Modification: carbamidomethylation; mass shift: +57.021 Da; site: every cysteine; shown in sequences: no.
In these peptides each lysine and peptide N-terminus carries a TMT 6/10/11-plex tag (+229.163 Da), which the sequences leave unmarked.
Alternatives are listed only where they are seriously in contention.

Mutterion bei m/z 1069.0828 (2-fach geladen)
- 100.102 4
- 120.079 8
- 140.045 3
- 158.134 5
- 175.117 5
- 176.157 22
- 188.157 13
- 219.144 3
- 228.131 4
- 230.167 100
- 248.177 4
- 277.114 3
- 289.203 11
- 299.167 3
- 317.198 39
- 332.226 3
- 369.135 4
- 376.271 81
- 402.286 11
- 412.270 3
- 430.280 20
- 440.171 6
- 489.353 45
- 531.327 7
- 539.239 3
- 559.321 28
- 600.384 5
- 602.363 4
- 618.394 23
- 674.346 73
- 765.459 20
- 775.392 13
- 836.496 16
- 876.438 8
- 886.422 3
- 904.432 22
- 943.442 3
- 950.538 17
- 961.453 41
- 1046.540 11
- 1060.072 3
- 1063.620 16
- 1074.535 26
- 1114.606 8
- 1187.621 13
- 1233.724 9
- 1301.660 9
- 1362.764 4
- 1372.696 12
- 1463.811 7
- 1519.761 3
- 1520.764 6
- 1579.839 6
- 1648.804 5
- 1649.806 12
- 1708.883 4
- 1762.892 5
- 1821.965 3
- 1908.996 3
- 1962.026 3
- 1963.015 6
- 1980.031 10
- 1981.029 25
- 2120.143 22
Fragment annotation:
230.167: tag ion
376.271: y1
674.346: b4
489.353: y2
961.453: b7
317.198: b1
559.321: b3
1074.535: b8
618.394: y3
904.432: b6
765.459: y4
430.280: b2
950.538: y6
1063.620: y7
836.496: y5
775.392: b5
1187.621: b9
1372.696: b11
402.286: a2
1046.540: a8
289.203: a1
1233.724: y9
1301.660: b10
876.438: a6
120.079: imm(F)
1463.811: y11
531.327: a3
1648.804: b13
600.384: y3-H2O
228.131: internal-LN
1362.764: y10
299.167: internal-LNA
1060.072: parent-H2O(2+)
886.422: b6-H2O
277.114: internal-FE
943.442: b7-H2O
412.270: b2-H2O
1519.761: b12
Suggested sequence: SLEDTEGILNAFEIK
Assignment confidence: 0.90
Chemical formula: C90[13C]8H159N19[15N]2O31 | Calculated mass: 2136.1720 Da | Cleavages seen: 14 of 14 | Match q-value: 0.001 | Protein: Rho guanine nucleotide exchange factor 7 (NEMVEDRAFT_v1g245940, A7SKW6) | Position in protein: 613-627 | Taxon: Nematostella vectensis | Observed mass: 2136.151 Da | Order not shown by the fragments: none

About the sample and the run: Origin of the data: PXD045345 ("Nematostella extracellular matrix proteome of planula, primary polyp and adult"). The sample under study is from Nematostella vectensis. Sample conditions: material: decellularized mesoglea (extracellular matrix). The digesting enzyme was trypsin. Data were collected on Q Exactive.